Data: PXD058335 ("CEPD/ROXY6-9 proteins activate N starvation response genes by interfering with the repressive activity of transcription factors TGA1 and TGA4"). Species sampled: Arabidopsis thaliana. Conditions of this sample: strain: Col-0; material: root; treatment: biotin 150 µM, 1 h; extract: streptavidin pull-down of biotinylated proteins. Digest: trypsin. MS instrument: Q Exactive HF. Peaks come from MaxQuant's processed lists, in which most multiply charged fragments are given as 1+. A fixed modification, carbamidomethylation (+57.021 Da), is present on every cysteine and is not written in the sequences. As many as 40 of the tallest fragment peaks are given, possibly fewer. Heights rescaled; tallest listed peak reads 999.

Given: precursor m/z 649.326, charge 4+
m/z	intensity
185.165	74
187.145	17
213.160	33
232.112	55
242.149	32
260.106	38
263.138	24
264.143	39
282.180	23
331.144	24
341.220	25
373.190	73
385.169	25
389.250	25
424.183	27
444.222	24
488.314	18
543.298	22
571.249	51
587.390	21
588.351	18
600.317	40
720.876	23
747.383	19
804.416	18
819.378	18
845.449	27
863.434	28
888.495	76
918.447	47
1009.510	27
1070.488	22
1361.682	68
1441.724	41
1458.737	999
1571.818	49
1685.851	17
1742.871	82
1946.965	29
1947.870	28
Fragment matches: -
Hits: none found
Observed mass: 2593.275 Da